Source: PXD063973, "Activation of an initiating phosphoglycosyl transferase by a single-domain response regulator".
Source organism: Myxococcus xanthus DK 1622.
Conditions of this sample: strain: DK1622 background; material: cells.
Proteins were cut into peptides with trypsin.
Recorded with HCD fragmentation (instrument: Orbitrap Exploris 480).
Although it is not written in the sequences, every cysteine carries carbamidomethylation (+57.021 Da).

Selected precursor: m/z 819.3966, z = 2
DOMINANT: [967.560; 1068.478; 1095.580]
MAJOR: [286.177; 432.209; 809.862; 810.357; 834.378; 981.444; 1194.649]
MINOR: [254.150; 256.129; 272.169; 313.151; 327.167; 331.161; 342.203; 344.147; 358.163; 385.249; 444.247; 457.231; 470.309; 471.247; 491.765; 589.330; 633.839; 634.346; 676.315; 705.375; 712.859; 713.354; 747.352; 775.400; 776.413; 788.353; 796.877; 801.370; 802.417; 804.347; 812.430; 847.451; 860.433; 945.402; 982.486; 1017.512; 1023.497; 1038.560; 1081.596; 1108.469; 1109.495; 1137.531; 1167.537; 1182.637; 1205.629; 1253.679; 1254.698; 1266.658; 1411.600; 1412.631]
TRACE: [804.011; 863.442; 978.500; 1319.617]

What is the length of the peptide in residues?
It contains 15 residues.

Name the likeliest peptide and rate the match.
LLDEVSFSASEMGPR
Est. probability: 0.99

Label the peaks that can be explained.
1068.478 (y10) | 834.378 (y8) | 981.444 (y9) | 1411.600 (y13) | 1167.537 (y11) | 471.247 (b4) | 272.169 (y2) | 457.231 (internal LDEV) | 342.203 (b3) | 676.315 (y6) | 344.147 (internal DEV) | 747.352 (y7) | 358.163 (internal LDE)

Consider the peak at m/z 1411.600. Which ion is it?
The ion at m/z 1411.600 is y13, corresponding to the last 13 residues (DEVSFSASEMGPR), charge 1+.